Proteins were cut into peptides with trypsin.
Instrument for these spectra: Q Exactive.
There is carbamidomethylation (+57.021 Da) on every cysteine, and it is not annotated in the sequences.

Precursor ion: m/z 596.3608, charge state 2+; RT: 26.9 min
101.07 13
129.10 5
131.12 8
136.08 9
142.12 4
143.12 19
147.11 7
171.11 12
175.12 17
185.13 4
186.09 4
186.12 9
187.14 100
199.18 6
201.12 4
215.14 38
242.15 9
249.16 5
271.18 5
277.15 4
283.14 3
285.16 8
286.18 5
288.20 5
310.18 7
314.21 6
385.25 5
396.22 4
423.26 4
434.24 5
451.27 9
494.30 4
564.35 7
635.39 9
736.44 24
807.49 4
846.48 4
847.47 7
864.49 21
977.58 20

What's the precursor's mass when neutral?
The m/z less the proton mass (1.00728), all multiplied by 2, is 1190.707 Da.

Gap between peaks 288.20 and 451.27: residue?
The two peaks differ by 163.07; this matches tyrosine (Y), residue mass 163.06.

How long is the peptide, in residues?
Peptide length = 10 residues.

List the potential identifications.
TLLQTAIYLR - confident

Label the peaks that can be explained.
ion	m/z
imm(Q)	101.07
imm(Y)	136.08
y1	175.12
int. AI	185.13
a2	187.14
b2	215.14
int. LQ	242.15
int. IY-CO	249.16
y2-NH3	271.18
int. IY	277.15
int. TAI	286.18
y2	288.20
y3-NH3	434.24
y3	451.27
y4	564.35
y5	635.39
y6	736.44
y7-H2O	846.48
y7-NH3	847.47
y7	864.49
y8	977.58

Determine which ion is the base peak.
At m/z 187.14 the ion is a2, which denotes the first 2 residues (TL), charge 1+, minus CO.

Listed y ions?
y1, y2, y3, y4, y5, y6, y7 and y8.

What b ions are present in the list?
b2.